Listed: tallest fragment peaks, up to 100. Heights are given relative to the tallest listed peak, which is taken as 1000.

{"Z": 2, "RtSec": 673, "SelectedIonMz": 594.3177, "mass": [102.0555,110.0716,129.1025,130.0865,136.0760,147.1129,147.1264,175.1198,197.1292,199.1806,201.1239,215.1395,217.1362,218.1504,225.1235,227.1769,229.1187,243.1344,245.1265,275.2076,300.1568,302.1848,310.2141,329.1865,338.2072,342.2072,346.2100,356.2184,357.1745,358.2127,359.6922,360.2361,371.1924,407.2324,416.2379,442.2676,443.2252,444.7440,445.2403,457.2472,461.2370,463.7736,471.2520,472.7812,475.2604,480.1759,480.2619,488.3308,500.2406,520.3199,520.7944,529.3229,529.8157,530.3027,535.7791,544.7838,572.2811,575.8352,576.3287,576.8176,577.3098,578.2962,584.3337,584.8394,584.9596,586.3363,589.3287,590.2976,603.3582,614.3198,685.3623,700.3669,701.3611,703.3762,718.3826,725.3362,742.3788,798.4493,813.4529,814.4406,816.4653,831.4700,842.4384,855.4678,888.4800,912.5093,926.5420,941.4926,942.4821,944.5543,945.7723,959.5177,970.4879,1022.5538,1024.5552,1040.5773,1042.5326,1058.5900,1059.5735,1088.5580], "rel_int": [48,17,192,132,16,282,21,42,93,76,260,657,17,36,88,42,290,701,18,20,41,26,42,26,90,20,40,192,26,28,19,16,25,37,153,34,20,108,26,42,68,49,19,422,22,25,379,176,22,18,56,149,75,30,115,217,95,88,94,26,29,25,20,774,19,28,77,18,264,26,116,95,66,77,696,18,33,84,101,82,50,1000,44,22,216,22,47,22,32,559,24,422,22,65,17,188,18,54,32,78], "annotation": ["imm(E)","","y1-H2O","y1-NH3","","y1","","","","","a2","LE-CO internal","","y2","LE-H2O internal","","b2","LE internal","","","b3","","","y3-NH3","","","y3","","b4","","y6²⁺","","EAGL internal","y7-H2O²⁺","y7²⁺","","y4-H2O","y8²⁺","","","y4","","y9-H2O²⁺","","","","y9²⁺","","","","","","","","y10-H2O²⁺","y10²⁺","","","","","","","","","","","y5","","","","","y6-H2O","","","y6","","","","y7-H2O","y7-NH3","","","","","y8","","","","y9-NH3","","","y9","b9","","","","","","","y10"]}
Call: VEAGLEKDQAK
Match confidence: confident
Elemental formula: C50H86N14O19
Theoretical neutral mass: 1186.6194 Da
Intensity explained: 49%
Observed mass: 1186.621 Da
Cleavage: one end was not made by the enzyme

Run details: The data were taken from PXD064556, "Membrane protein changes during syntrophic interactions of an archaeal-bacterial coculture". The study's record names Nitratidesulfovibrio vulgaris str. Hildenborough and Methanococcus maripaludis S2. The protease here was trypsin. Peptides were fragmented with HCD and the spectra were recorded on Orbitrap Exploris 480.